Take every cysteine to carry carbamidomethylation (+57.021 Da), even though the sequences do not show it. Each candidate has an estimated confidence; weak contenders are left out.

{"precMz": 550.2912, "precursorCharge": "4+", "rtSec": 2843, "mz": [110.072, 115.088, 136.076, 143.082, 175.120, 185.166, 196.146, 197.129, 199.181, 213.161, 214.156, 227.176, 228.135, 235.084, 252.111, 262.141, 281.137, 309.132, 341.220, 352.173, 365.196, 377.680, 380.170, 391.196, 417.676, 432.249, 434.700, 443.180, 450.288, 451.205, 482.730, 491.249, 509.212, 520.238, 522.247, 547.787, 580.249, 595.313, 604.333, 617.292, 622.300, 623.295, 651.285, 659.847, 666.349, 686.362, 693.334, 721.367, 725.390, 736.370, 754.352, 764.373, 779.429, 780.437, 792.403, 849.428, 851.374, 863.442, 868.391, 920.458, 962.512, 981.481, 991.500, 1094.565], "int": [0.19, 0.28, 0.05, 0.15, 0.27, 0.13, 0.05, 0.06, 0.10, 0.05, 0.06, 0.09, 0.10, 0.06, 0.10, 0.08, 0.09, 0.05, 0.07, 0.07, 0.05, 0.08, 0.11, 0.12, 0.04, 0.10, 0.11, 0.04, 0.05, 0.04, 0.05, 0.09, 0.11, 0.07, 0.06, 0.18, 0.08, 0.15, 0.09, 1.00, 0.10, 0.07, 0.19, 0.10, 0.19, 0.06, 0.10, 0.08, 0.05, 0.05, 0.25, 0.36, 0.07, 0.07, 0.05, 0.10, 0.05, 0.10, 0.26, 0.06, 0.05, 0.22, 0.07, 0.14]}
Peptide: AAGGGHAEIVQILLNHPETDR
Confidence in the match: 0.99
Modified residues: none | Formula: C94H152N30O31 | Monoisotopic mass: 2197.1240 Da | Matched intensity: 72% | Protein: Krev interaction trapped protein 1 (KRIT1, O00522) | Protein positions: 362-382 | Taxon: Homo sapiens | Observed mass: 2197.136 Da | Order taken from the database: G3-H6, T19-D20
Labelled peaks:
y1 175.120
y3 391.196
y4 520.238
y5 617.292
y6 754.352
y6++ 377.680
y7 868.391
y7++ 434.700
y8 981.481
y8++ 491.249
y9 1094.565
y9++ 547.787
y10++ 604.333
b2 143.082
b6 451.205
b7 522.247
b8 651.285
b9 764.373
b10 863.442
b11 991.500
y4-NH3++ 252.111
y7-NH3 851.374
y8-NH3++ 482.730
y11-NH3++ 659.847
y17-H2O++ 962.512
a2 115.088
a8 623.295
internal IV-CO 185.166
internal IL-CO 199.181
internal IV 213.161
internal IL 227.176
internal VQ 228.135
internal GGGH 309.132
internal IVQ 341.220
internal LNH 365.196
internal PETD 443.180
imm. H 110.072

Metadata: The sample was taken from Homo sapiens. The technique used to fragment the peptides was HCD.